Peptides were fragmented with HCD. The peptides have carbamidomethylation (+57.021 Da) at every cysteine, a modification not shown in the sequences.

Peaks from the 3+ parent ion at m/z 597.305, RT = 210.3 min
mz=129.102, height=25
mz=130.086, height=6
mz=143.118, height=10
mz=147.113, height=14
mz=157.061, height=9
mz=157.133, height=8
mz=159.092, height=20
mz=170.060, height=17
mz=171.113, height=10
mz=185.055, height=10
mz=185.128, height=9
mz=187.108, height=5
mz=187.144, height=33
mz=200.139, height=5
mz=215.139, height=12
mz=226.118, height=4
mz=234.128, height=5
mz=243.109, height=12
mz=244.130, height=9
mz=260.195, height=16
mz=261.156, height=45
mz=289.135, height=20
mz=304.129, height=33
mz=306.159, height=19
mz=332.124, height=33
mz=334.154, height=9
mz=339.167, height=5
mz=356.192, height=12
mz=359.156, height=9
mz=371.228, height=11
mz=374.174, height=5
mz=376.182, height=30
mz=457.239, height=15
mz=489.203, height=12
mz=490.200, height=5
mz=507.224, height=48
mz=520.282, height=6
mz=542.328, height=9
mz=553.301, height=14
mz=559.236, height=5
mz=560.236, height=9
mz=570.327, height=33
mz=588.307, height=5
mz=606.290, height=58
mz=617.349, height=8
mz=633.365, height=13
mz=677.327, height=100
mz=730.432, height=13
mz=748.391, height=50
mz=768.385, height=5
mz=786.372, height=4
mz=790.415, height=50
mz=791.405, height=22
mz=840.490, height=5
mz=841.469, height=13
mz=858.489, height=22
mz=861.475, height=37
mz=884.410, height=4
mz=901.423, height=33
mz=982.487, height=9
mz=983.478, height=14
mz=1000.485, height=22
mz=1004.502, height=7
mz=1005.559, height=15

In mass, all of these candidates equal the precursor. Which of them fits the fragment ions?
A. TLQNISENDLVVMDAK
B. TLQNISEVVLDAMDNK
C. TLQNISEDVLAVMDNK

Option C: TLQNISEDVLAVMDNK. Ion types: b and y; matched: 5 for A, 8 for B and 14 for C.

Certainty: high
Interpreted peaks: y1-H2O = 129.10, y1-NH3 = 130.09, AV-CO internal = 143.12, y1 = 147.11, LA-CO internal = 157.13, AV internal = 171.11, LA internal = 185.13, a2 = 187.14, b2 = 215.14, QN internal = 243.11, y2-NH3 = 244.13, y2 = 261.16, y6^2 = 339.17, LQN internal = 356.19, y3-NH3 = 359.16, y3 = 376.18, b4 = 457.24, y4-H2O = 489.20, y4-NH3 = 490.20, y4 = 507.22, a5 = 542.33, b5-NH3 = 553.30, b5 = 570.33, y5 = 606.29, y6 = 677.33, b7-H2O = 768.39, y7 = 790.42, b8-NH3 = 884.41, b8 = 901.42, b9-H2O = 982.49, b9-NH3 = 983.48, b9 = 1000.49, y9 = 1004.50
Looks chimeric with: WFQLEDLIK/2 at m/z 596.33, with y2 = 260.20, b2 = 334.15, y5 = 617.35, y6 = 730.43, y7 = 858.49, y8 = 1005.56